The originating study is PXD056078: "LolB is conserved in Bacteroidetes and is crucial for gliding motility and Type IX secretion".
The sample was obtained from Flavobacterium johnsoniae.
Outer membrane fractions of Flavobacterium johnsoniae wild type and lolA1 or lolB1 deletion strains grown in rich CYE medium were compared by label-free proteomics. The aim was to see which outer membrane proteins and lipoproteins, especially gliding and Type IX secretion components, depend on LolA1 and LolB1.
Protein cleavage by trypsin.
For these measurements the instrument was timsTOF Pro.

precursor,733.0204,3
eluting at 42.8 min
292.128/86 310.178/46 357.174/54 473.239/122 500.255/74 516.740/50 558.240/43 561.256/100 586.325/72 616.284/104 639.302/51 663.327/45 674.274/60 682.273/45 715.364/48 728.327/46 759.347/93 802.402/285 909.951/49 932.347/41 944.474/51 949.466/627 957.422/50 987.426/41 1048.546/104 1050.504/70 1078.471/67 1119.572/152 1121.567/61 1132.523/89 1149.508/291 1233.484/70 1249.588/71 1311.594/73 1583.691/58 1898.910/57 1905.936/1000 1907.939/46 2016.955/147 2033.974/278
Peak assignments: 310.178 y2 +YK; 473.239 y3 +Y; 586.325 y4 +I; 715.364 y5 +E; 802.402 y6 +S; 949.466 y7 +F; 1048.546 y8 +V; 1119.572 y9 +A; 909.951 y16++; 1905.936 y17 +S; 2033.974 y18 +Q; 292.128 b2 +YQ; 1078.471 b10; 1149.508 b11 +A; 944.474 y17-H2O++; 2016.955 y18-NH3; 616.284 b12-NH3++; 357.174 internal DGLA
Candidate sequences:
  YQSDNGKDGLAVFSEIYYK: high, 99%
Mods: none
Elemental formula: C100H145N23O33
Backbone bonds with an ion: 11 of 18
Taxon: Flavobacterium johnsoniae
Measured neutral mass: 2196.039 Da